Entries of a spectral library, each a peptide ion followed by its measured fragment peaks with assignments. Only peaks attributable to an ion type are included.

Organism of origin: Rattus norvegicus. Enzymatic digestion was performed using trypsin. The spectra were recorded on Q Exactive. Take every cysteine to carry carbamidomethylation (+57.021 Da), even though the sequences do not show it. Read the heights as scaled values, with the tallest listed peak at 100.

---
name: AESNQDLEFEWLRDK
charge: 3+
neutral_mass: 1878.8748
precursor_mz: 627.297
mass_to_charge: [147.112, 159.092, 531.328, 717.406, 846.440, 993.514, 1122.555, 1235.646, 1350.661, 1460.715, 1679.809]
i: [23, 49, 20, 46, 51, 90, 85, 100, 71, 44, 69]
ion: ["y1", "immonium W", "y4", "y5", "y6", "y7", "y8", "y9", "y10", "y11-H2O", "y13"]
P(correct): 99%

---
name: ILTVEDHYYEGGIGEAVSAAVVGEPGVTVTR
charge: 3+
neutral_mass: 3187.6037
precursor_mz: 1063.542
mass_to_charge: [258.108, 329.181, 357.175, 476.281, 729.424, 858.467, 915.487, 1014.556, 1113.626, 1134.543, 1184.663, 1255.691, 1263.585, 1320.612, 1342.737, 1377.630, 1441.788, 1490.714, 1547.726, 1676.784, 1747.806, 1846.877]
i: [13, 6, 5, 7, 78, 24, 100, 62, 32, 12, 27, 12, 22, 10, 26, 34, 5, 33, 17, 15, 18, 13]
ion: ["int(GEA)", "int(AVSA)", "int(EGGI)", "y4", "y7", "y8", "y9", "y10", "y11", "b9", "y12", "y13", "b10", "b11", "y14", "b12", "y15", "b13", "b14", "b15", "b16", "b17"]
P(correct): 99%

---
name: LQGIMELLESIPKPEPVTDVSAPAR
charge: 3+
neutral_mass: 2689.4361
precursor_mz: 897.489
mass_to_charge: [187.108, 215.103, 225.123, 226.154, 242.150, 261.090, 299.171, 374.174, 600.346, 816.413, 1012.540, 1238.632, 1463.784, 1663.901, 1775.963, 1906.021, 2019.107, 2131.137, 2279.193, 2449.293]
i: [11, 11, 10, 24, 32, 8, 34, 7, 16, 6, 25, 69, 100, 9, 13, 23, 21, 8, 60, 82]
ion: ["int(VS)", "int(DV)", "b2-NH3", "int(PK)", "b2", "int(ME)", "b3", "int(IME)", "y6", "y8", "y10", "y12", "y14", "y16", "b16", "y18", "y19", "y20-NH3", "y21", "y23"]
P(correct): 99%

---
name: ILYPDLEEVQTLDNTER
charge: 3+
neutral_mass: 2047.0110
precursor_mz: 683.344
mass_to_charge: [175.119, 199.180, 227.175, 326.171, 455.214, 519.254, 584.258, 634.277, 747.360, 848.410, 958.453, 973.491, 976.469, 1075.527]
i: [27, 53, 50, 21, 27, 37, 25, 81, 58, 100, 74, 29, 62, 18]
ion: ["y1", "a2", "b2", "int(PDL)", "int(PDLE)", "y4", "int(PDLEE)", "y5", "y6", "y7", "y8-H2O", "b8", "y8", "y9"]
P(correct): 99%